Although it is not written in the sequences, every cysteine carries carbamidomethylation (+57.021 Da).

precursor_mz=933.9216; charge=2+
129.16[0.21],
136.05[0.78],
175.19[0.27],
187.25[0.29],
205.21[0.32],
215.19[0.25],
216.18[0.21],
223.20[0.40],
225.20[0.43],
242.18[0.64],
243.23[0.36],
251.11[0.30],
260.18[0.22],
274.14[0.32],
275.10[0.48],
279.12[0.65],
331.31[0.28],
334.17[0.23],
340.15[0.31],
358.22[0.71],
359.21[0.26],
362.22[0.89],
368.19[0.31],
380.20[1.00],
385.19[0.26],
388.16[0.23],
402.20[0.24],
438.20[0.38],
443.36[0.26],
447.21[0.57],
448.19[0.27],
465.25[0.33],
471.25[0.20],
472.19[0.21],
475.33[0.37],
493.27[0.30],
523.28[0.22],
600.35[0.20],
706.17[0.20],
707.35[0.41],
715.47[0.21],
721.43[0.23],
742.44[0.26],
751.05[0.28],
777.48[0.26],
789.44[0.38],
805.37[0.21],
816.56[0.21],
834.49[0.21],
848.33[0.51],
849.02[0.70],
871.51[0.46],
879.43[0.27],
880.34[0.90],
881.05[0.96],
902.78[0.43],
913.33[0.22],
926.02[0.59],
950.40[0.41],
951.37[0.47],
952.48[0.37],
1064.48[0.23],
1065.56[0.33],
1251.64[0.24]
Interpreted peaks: 175.19 -> y1 +R, 721.43 -> y6, 879.43 -> y8 +SA, 950.40 -> y9 +A, 358.22 -> b3 +[+42.0106]-VTD, 471.25 -> b4 +I, 225.20 -> b2-18, 340.15 -> b3-18, 600.35 -> b5-18, 215.19 -> a2, 443.36 -> a4
Best candidate: [+42.0106]-VTDIM[+15.9949]GEIASASDEQSR
Confidence in the match: 40%
Measured neutral mass: 1865.829 Da

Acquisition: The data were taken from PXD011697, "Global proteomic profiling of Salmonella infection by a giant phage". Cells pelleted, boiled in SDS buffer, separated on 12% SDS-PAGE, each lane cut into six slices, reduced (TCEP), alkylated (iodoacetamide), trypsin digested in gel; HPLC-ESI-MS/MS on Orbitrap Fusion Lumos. Conditions of this sample: organism: Salmonella enterica serovar Typhimurium; material: cells; medium: M9CA medium with glucose. Digestion: trypsin. Data acquired on Orbitrap Fusion Lumos. Fragments were measured at unit resolution, so match them within 0.5 m/z.